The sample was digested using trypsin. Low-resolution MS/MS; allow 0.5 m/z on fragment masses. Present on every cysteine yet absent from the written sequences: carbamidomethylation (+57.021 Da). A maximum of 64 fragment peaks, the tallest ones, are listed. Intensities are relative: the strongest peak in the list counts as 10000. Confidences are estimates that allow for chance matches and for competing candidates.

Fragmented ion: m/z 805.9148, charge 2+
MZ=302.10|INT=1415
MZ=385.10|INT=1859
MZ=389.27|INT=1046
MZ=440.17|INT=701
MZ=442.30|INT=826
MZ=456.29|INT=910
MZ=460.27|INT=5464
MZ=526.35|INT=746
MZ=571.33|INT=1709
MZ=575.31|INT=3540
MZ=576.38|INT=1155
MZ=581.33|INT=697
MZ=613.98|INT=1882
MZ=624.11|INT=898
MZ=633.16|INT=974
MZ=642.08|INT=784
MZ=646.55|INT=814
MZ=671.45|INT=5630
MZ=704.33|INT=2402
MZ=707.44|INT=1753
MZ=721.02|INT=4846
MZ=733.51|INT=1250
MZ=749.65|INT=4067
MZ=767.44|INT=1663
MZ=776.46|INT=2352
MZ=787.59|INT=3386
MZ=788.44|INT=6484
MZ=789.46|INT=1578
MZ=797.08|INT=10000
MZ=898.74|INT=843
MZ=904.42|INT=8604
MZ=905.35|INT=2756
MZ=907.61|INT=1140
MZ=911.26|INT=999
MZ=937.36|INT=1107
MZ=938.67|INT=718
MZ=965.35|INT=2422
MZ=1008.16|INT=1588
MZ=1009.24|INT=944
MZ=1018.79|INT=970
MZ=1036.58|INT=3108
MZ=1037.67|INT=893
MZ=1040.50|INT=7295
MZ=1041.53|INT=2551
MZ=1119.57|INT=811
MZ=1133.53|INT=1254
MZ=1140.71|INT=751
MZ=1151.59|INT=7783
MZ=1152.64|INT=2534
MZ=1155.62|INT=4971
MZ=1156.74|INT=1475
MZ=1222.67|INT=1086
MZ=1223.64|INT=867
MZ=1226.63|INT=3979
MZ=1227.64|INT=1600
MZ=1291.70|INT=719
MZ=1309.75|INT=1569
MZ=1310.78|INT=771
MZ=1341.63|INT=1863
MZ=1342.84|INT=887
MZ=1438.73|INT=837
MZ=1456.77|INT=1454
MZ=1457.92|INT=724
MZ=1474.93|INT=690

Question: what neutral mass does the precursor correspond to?
With 1.00728 as the proton mass, (m/z − 1.00728) × 2 = 1609.815 Da.

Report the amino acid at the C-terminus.
It is lysine (K).

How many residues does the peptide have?
15 residues in total.

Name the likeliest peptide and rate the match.
LGVDADK[Label:13C(6)15N(2)]VTEDASFK[Label:13C(6)15N(2)] (prob. 0.99)

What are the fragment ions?
y2	302.10
b4	385.10
y3	389.27
y4-H2O	442.30
b5	456.29
y4	460.27
b6	571.33
y5	575.31
y5 M+1	576.38
y11^2	613.98
y12^2	671.45
y6	704.33
b7	707.44
y13^2	721.02
y14^2	749.65
b8-H2O	788.44
precursor-H2O^2	797.08
y8	904.42
y8 M+1	905.35
b9	907.61
b10	1036.58
b10 M+1	1037.67
y9	1040.50
y9 M+1	1041.53
b11-H2O	1133.53
b11	1151.59
b11 M+1	1152.64
y10	1155.62
y10 M+1	1156.74
b12	1222.67
b12 M+1	1223.64
y11	1226.63
y11 M+1	1227.64
b13-H2O	1291.70
b13	1309.75
b13 M+1	1310.78
y12	1341.63
b14-H2O	1438.73
b14	1456.77
b14 M+1	1457.92

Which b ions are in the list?
b4, b5, b6, b7, b9, b10, b11, b12, b13 and b14.

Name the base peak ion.
m/z 797.08 corresponds to precursor-H2O^2, i.e. the whole peptide after loss of water.